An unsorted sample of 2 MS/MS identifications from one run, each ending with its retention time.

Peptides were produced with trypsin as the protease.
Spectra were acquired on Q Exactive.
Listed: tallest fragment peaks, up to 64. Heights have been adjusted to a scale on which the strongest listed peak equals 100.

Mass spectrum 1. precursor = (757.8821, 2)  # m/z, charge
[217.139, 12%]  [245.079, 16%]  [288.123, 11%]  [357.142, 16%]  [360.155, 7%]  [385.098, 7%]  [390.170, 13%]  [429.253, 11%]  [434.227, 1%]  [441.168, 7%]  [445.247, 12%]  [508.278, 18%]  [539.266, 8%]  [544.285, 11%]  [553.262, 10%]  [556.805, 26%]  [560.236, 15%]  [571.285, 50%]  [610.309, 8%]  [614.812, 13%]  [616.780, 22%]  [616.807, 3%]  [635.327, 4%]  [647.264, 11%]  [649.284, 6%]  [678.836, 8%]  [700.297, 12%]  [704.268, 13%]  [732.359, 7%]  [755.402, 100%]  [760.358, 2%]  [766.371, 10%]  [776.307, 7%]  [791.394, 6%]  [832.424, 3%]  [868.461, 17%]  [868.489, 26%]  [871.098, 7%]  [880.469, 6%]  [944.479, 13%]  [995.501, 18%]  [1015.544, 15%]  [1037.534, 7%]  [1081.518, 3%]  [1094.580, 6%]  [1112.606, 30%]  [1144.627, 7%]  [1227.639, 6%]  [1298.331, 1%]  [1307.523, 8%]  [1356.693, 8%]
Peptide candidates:
#1 SAEDPFIAIHAESK (prob. 99%)
Labelled peaks: b3 288.123, int. DPF 360.155, y4 434.227, y9++ 508.278, y5-H2O 553.262, y10++ 556.805, y5 571.285, b6 647.264, y12++ 678.836, a7 732.359, y7 755.402, b7 760.358, y8 868.489, b9 944.479, y9 1015.544, b10 1081.518, y10-H2O 1094.580, y10 1112.606, y11 1227.639, y12 1356.693
RT: 39.3 min

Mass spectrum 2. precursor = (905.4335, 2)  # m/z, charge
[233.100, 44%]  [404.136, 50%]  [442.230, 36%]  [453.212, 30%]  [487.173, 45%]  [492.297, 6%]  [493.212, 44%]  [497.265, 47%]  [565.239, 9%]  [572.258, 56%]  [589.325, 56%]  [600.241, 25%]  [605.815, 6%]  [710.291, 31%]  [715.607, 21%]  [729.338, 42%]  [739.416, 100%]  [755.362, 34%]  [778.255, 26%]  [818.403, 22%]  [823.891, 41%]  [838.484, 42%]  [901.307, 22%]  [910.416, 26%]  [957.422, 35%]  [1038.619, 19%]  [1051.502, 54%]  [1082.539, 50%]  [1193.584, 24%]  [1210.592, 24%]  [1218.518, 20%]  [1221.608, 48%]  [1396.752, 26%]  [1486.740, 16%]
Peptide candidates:
#1 YC[+57.0215]YLQN[+0.9840]EVFGLFQK (prob. 95%)
Labelled peaks: b3 487.173, int. C[+57.0215]YLQ 565.239, b4 600.241, y10++ 605.815, b5-H2O 710.291, y6 739.416, y13++ 823.891, y7 838.484, y9 1082.539, y10-NH3 1193.584, y10 1210.592, b9 1218.518, y12 1486.740
RT: 70.4 min